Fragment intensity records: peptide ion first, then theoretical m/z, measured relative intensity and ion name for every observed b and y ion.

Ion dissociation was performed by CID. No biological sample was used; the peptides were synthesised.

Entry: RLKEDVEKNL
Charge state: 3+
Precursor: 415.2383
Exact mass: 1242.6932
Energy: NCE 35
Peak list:
Peak: 132.10 / 7 [y1], Peak: 187.62 / 7 [y3^2], Peak: 199.65 / 5 [b3^2]
Peak: 246.14 / 12 [y2], Peak: 264.17 / 17 [b4^2], Peak: 270.19 / 18 [b2]
Peak: 301.68 / 7 [y5^2], Peak: 321.68 / 77 [b5^2], Peak: 371.22 / 22 [b6^2]
Peak: 374.24 / 15 [y3], Peak: 398.29 / 35 [b3], Peak: 435.74 / 12 [b7^2]
Peak: 487.76 / 3 [y8^2], Peak: 499.79 / 100 [b8^2], Peak: 503.28 / 33 [y4]
Peak: 527.33 / 10 [b4], Peak: 556.81 / 32 [b9^2], Peak: 602.35 / 32 [y5]
Peak: 642.36 / 12 [b5], Peak: 717.38 / 7 [y6], Peak: 741.43 / 3 [b6]
Peak: 870.47 / 13 [b7]

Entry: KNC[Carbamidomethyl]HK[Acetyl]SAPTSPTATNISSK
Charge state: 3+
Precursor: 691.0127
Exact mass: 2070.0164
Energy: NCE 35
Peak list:
Peak: 217.63 / 2 [y4^2], Peak: 234.14 / 3 [y2], Peak: 243.15 / 1 [b2]
Peak: 321.18 / 2 [y3], Peak: 355.67 / 3 [b5^2], Peak: 360.70 / 2 [y7^2]
Peak: 399.19 / 5 [b6^2], Peak: 403.18 / 3 [b3], Peak: 434.71 / 38 [b7^2]
Peak: 459.75 / 31 [y9^2], Peak: 483.23 / 22 [b8^2], Peak: 503.26 / 13 [y10^2]
Peak: 533.76 / 21 [b9^2], Peak: 540.23 / 13 [b4], Peak: 548.30 / 6 [y5]
Peak: 577.27 / 43 [b10^2], Peak: 602.31 / 70 [y12^2], Peak: 625.80 / 16 [b11^2]
Peak: 637.83 / 15 [y13^2], Peak: 649.35 / 9 [y6], Peak: 676.32 / 12 [b12^2]
Peak: 681.35 / 100 [y14^2], Peak: 710.34 / 8 [b5], Peak: 711.84 / 1 [b13^2]
Peak: 720.39 / 11 [y7], Peak: 762.37 / 13 [b14^2], Peak: 766.40 / 3 [y15^2]
Peak: 797.37 / 11 [b6], Peak: 819.39 / 3 [b15^2], Peak: 821.44 / 17 [y8]
Peak: 834.93 / 7 [y16^2], Peak: 868.41 / 68 [b7], Peak: 875.93 / 3 [b16^2]
Peak: 914.95 / 9 [y17^2], Peak: 918.49 / 76 [y9], Peak: 919.45 / 32 [b17^2]
Peak: 962.96 / 7 [b18^2], Peak: 965.46 / 3 [b8], Peak: 971.97 / 20 [y18^2]
Peak: 1005.52 / 25 [y10], Peak: 1066.51 / 4 [b9], Peak: 1106.57 / 9 [y11]
Peak: 1153.54 / 10 [b10], Peak: 1203.62 / 21 [y12], Peak: 1274.66 / 2 [y13]
Peak: 1361.69 / 4 [y14]

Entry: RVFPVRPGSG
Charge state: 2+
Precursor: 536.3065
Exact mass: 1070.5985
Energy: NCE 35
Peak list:
Peak: 237.13 / 2 [y5^2], Peak: 256.18 / 5 [b2], Peak: 286.66 / 5 [y6^2]
Peak: 300.19 / 3 [b5^2], Peak: 317.15 / 2 [y4], Peak: 335.19 / 8 [y7^2]
Peak: 378.24 / 2 [b6^2], Peak: 403.25 / 20 [b3], Peak: 408.72 / 5 [y8^2]
Peak: 455.27 / 2 [b8^2], Peak: 458.26 / 10 [y9^2], Peak: 473.25 / 35 [y5]
Peak: 498.79 / 4 [b9^2], Peak: 500.30 / 7 [b4], Peak: 572.32 / 13 [y6]
Peak: 599.37 / 100 [b5], Peak: 669.37 / 58 [y7], Peak: 816.44 / 42 [y8]
Peak: 852.52 / 2 [b7], Peak: 909.54 / 10 [b8], Peak: 915.50 / 51 [y9]

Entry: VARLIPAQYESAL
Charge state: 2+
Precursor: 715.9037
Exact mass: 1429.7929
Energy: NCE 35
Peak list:
Peak: 290.17 / 2 [y3], Peak: 327.21 / 2 [b3], Peak: 419.21 / 2 [y4]
Peak: 440.30 / 3 [b4], Peak: 553.38 / 100 [b5], Peak: 571.32 / 6 [b10^2]
Peak: 582.28 / 10 [y5], Peak: 614.84 / 16 [b11^2], Peak: 650.43 / 41 [b6]
Peak: 666.37 / 2 [y12^2], Peak: 721.47 / 2 [b7], Peak: 849.53 / 11 [b8]
Peak: 878.43 / 97 [y8], Peak: 991.51 / 2 [y9], Peak: 1012.59 / 7 [b9]
Peak: 1104.59 / 2 [y10], Peak: 1141.64 / 8 [b10], Peak: 1228.67 / 3 [b11]

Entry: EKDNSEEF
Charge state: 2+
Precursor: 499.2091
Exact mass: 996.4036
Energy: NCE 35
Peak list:
Peak: 166.09 / 54 [y1], Peak: 258.14 / 5 [b2], Peak: 295.13 / 19 [y2]
Peak: 352.15 / 3 [b6^2], Peak: 373.17 / 5 [b3], Peak: 416.67 / 100 [b7^2]
Peak: 424.17 / 14 [y3], Peak: 434.69 / 5 [y7^2], Peak: 487.21 / 22 [b4]
Peak: 511.20 / 5 [y4], Peak: 625.25 / 5 [y5], Peak: 703.29 / 19 [b6]
Peak: 740.27 / 16 [y6], Peak: 832.33 / 46 [b7]

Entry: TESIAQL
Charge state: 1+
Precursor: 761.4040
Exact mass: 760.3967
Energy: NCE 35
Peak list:
Peak: 231.10 / 2 [b2], Peak: 260.16 / 6 [y2], Peak: 318.13 / 5 [b3]
Peak: 331.20 / 12 [y3], Peak: 431.21 / 10 [b4], Peak: 444.28 / 8 [y4]
Peak: 502.25 / 23 [b5], Peak: 531.31 / 18 [y5], Peak: 630.31 / 100 [b6]

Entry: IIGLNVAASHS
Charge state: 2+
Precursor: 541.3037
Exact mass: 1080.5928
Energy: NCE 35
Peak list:
Peak: 227.18 / 16 [b2], Peak: 243.11 / 2 [y2], Peak: 284.20 / 8 [b3]
Peak: 330.14 / 14 [y3], Peak: 397.28 / 6 [b4], Peak: 399.71 / 13 [y8^2]
Peak: 401.18 / 10 [y4], Peak: 428.22 / 4 [y9^2], Peak: 472.22 / 18 [y5]
Peak: 484.76 / 10 [y10^2], Peak: 488.78 / 13 [b10^2], Peak: 511.32 / 9 [b5]
Peak: 571.28 / 8 [y6], Peak: 610.39 / 8 [b6], Peak: 681.43 / 5 [b7]
Peak: 685.33 / 26 [y7], Peak: 752.47 / 3 [b8], Peak: 798.41 / 4 [y8]
Peak: 839.50 / 1 [b9], Peak: 855.43 / 100 [y9], Peak: 968.52 / 3 [y10]